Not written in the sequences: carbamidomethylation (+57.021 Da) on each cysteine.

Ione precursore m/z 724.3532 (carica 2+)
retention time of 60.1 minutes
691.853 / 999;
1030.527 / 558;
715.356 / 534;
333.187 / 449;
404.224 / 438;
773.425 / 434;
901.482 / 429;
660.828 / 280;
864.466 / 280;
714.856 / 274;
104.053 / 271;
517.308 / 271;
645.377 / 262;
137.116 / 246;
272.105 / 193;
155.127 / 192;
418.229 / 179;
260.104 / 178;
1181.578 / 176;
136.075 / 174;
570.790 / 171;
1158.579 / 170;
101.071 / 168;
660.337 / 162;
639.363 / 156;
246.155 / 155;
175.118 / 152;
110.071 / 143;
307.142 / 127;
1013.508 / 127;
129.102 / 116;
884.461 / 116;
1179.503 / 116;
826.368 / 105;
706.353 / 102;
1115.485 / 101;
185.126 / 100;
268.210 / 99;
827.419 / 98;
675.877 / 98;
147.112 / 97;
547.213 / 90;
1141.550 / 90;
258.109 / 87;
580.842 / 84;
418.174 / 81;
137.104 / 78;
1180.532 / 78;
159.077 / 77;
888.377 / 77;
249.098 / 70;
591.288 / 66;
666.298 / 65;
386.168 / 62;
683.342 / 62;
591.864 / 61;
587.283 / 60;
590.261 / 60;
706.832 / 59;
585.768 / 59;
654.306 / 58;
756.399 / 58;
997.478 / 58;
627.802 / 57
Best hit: ASMQQ[Deamidated]QQQLASAR (confidence 99%)
Modified residues: deamidation on Q5
Chemical formula: C57H98N20O22S
Monoisotopic mass: 1446.6885 Da
Intensity explained: 43%
Cleavages seen: 10 of 12
Protein match: Chromatin target of PRMT1 protein (CHTOP, Q9Y3Y2)
Position in protein: 39-51
Taxon: Homo sapiens
Observed mass: 1446.692 Da
Order not shown by the fragments: A1-S2
Ion assignments:
175.118,y1
246.155,y2
333.187,y3
404.224,y4
517.308,y5
773.425,y7
901.482,y8
1030.527,y9
1158.579,y10
159.077,b2
418.174,b4
547.213,b5
756.399,y7-NH3
884.461,y8-NH3
1141.550,y10-NH3
570.790,y10-H2O(2+)
272.105,b3-H2O
185.126,LA internal
258.109,QQ[Deamidated] internal
260.104,MQ internal
386.168,QQ[Deamidated]Q internal
101.071,imm(Q)
104.053,imm(M)

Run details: The sample was prepared from Homo sapiens. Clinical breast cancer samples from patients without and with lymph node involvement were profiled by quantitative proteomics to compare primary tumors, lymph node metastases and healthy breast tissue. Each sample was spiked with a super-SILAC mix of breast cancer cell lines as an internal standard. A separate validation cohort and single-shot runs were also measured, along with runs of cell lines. Protease: trypsin. Fragmentation was carried out by HCD.